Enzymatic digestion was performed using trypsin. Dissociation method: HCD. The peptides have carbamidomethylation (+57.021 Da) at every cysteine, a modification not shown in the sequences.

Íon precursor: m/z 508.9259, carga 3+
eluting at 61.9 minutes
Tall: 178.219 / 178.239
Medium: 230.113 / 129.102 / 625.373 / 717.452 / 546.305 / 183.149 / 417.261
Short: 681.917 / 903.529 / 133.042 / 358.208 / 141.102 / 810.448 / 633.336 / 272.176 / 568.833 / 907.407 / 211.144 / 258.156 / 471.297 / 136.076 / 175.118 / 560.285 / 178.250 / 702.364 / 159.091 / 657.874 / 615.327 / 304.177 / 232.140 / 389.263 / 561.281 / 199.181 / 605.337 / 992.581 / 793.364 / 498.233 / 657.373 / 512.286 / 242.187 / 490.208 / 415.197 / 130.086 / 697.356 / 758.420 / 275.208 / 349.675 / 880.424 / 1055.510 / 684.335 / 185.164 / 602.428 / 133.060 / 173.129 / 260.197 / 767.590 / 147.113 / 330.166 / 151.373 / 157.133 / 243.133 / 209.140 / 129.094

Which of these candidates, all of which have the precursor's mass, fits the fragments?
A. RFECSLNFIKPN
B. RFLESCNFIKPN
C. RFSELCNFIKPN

B

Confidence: 99%
Marked peaks: 133.042 C(cam) immonium | 133.060 y(1) | 230.113 y(2) | 304.177 b(2) | 358.208 y(3) | 389.263 a(3) | 417.261 b(3) | 471.297 y(4) | 546.305 b(4) | 605.337 a(5) | 615.327 b(5)-H2O | 633.336 b(5) | 793.364 b(6) | 907.407 b(7)